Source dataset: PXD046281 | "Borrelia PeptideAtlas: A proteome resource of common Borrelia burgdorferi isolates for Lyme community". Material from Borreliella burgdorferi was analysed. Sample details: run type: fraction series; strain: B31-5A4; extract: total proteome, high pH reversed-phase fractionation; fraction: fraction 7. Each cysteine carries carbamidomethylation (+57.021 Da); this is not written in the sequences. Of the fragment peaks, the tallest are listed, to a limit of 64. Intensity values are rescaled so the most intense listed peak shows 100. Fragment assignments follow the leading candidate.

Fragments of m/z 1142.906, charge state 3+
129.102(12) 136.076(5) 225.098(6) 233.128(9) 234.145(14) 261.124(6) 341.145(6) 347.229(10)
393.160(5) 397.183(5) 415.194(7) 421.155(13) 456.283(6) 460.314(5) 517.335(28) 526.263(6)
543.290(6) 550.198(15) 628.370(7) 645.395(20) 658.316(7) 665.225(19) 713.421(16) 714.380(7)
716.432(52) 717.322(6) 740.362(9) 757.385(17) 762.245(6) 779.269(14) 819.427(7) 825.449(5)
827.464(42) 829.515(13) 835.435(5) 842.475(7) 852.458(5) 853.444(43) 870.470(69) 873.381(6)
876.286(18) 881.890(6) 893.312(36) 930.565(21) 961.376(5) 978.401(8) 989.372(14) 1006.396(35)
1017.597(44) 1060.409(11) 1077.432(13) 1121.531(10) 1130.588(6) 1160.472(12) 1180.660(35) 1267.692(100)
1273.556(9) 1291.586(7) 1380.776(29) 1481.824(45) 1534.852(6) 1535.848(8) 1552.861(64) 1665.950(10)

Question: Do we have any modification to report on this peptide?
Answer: Yes, the following: acetylation on the N-terminus.

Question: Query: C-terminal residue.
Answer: K (lysine).

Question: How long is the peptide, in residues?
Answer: Length: 30 residues.

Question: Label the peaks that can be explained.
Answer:
| m/z | ion |
|---|---|
| 234.145 | y2 +SK |
| 347.229 | y3 +L |
| 460.314 | y4 +L |
| 517.335 | y5 +G |
| 645.395 | y6 +Q |
| 716.432 | y7 +A |
| 829.515 | y8 +I |
| 930.565 | y9 +T |
| 1017.597 | y10 +S |
| 1180.660 | y11 +Y |
| 1267.692 | y12 +S |
| 1380.776 | y13 +I |
| 1481.824 | y14 +T |
| 1552.861 | y15 +A |
| 1665.950 | y16 +I |
| 129.102 | y1-H2O |
| 628.370 | y6-NH3 |
| 1534.852 | y15-H2O |
| 1535.848 | y15-NH3 |
| 233.128 | internal-PY-CO |
| 261.124 | internal-PY |
| 421.155 | internal-PYC |
| 456.283 | internal-KDVI |
| 550.198 | internal-PYCE |
| 665.225 | internal-PYCED |
| 779.269 | internal-PYCEDN |
| 136.076 | imm Y |

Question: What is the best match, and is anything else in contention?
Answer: [+42.0106]-NKEKDVIPYCEDNNIATISYSTIAQGLLSK
Estimated probability: 0.98

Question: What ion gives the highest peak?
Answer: The ion at m/z 1267.692 is y12, corresponding to the last 12 residues (SYSTIAQGLLSK), charge 1+.

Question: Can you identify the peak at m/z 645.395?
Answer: m/z 645.395 is identified as y6, representing the last 6 residues (QGLLSK), charge 1+.

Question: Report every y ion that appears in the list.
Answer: y2, y3, y4, y5, y6, y7, y8, y9, y10, y11, y12, y13, y14, y15 and y16.